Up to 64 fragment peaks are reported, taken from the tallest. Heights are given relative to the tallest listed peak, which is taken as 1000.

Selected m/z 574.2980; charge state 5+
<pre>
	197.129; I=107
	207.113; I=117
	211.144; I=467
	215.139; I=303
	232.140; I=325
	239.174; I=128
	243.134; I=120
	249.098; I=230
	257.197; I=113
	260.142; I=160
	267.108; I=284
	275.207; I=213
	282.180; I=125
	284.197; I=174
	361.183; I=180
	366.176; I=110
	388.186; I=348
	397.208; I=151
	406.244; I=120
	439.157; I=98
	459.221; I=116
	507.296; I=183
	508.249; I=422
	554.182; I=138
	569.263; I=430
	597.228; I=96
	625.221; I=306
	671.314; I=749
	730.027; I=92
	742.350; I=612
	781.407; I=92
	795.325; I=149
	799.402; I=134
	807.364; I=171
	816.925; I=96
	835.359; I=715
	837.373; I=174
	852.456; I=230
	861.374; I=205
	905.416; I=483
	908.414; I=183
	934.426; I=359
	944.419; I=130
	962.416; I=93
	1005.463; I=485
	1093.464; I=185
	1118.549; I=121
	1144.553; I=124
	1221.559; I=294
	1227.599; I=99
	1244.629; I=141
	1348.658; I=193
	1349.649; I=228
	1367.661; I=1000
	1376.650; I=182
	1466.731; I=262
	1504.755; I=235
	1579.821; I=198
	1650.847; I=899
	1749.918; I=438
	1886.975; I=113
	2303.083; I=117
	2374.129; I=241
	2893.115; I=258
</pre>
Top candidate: LGIPLADGDEHVAIVPAREDYETMKK (0.99)
Monoisotopic mass: 2866.4535 Da
Precursor error: +0.0 ppm
Bond coverage: 14 of 25
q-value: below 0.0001
Protein's organism: Priestia megaterium
Order not fixed by the main ion series: L1-I3, P4-L5, G8-E10, P16-D20, Y21-E22
Peak identities: 257.197 y2-H2O, 275.207 y2, 282.180 int(PLA), 284.197 b3, 366.176 int(EHV), 397.208 int(PLAD), 406.244 y3, 439.157 int(GDEH), 507.296 y4, 569.263 int(PARED), 730.027 y19(3+), 781.407 y13-H2O(2+), 799.402 y6, 816.925 y14-H2O(2+), 1118.549 b11, 1349.649 y11-H2O, 1367.661 y11, 1466.731 y12, 1579.821 y13, 1650.847 y14, 1749.918 y15, 1886.975 y16, 2303.083 y20, 2374.129 y21
Likely interfering peptide: ELYAYFEGR (2+, m/z 574.28): 232.140 y2, 243.134 b2, 361.183 y3, 508.249 y4, 671.314 y5, 742.350 y6, 905.416 y7

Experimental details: The sample under study is from Priestia megaterium NBRC 15308 = ATCC 14581. Experimental condition: strain: NBRC 15308 (ATCC 14581). Digestion was done with trypsin. The mass spectrometer was Q Exactive.